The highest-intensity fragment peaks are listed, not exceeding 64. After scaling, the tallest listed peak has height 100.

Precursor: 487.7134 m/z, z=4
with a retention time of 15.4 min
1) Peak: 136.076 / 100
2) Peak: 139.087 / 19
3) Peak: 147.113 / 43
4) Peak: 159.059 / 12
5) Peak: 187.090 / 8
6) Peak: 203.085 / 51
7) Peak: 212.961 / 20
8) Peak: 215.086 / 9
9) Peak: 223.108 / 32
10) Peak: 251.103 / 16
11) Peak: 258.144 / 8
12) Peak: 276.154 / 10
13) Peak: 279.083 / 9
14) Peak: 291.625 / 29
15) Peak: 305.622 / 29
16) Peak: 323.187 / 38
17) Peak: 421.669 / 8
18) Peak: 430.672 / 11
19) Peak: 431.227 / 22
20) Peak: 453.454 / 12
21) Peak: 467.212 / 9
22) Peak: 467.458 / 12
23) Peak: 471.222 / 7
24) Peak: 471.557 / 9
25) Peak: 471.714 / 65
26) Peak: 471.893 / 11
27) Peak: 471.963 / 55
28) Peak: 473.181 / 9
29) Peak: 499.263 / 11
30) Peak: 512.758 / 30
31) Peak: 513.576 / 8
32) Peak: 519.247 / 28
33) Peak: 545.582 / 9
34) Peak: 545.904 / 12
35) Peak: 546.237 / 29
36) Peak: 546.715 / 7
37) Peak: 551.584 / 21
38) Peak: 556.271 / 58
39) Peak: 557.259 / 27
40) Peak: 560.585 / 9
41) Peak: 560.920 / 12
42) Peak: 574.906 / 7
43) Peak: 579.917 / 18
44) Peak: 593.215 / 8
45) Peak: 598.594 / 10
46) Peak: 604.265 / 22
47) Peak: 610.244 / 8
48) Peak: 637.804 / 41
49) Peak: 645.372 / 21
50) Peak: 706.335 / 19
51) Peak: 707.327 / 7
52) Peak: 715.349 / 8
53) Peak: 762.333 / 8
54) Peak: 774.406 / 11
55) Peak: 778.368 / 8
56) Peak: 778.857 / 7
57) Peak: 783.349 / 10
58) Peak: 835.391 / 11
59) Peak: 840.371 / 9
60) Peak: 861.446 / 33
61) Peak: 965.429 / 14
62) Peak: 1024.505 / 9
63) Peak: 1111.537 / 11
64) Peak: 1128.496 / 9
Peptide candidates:
- M[+15.9949]MNGSHYSYSENRVEK (confidence 0.55)
- MM[+15.9949]NGSHYSYSENRVEK (confidence 0.45)
Organism: Bos taurus | Measured neutral mass: 1946.824 Da
Marked peaks for the leading candidate: imm(Y) = 136.076 | parent-CH4SO^4 = 471.714 | y9^2 = 556.271 | parent-CH4SO^4 iso1 = 471.963 | y1 = 147.113 | y10^2 = 637.804 | y5^2 = 323.187 | y7 = 861.446 | int(YS-CO) = 223.108 | y8^2 = 512.758 | y13^3 = 519.247 | y14^3 = 557.259 | y7^2 = 431.227 | y5 = 645.372 | y11^2 = 706.335 | int(YS) = 251.103 | y9 = 1111.537 | y6 = 774.406 | y11^3 iso2 = 471.893 | y14^2 = 835.391 | int(ENRV) = 499.263 | y2 = 276.154 | b2-CH4SO = 215.086 | b5-CH4SO = 473.181 | b2 = 279.083 | y8 = 1024.505 | y11^3 iso1 = 471.557 | b6-CH4SO = 610.244 | y2-H2O = 258.144 | y13^2 = 778.368 | y11^3 = 471.222

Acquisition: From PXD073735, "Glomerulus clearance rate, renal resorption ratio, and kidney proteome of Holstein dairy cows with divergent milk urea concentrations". The sample analysed here came from Bos taurus. Sample conditions: strain: German Holstein; material: kidney cortex and medulla; medium: total mixed ration, 15% crude protein. Digestion protease: trypsin. Recorded on Q Exactive HF.